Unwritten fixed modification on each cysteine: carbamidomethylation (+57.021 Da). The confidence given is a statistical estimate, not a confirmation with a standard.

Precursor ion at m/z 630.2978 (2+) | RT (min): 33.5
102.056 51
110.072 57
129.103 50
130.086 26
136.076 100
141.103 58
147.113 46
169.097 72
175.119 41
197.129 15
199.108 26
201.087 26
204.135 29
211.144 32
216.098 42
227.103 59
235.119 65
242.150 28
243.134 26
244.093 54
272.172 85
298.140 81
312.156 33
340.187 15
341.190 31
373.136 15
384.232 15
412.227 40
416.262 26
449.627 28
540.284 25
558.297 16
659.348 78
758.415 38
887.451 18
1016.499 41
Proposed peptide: NEEEVGGEALGR - very strong, 99%
Mods: none | Calculated mass: 1258.5790 Da | Mass error: +1.7 ppm | Bonds covered: 6 of 11 | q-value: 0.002 | Protein match: Hemoglobin subunit beta (HBB, P02062) | Residues: 19-30 | Order not fixed by the main ion series: N1-E2, G6-E8, A9-G11
What each peak is:
659.348 y7
244.093 b2
102.056 imm(E)
216.098 a2
175.119 y1
1016.499 y10
758.415 y8
242.150 internal ALG
416.262 y4
887.451 y9
373.136 b3

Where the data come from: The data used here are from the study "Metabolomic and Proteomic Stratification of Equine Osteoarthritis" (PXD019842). Organism: Equus caballus. Sample details: material: synovial fluid; extract: ProteoMiner depleted. Digested with trypsin. Which instrument? Q Exactive.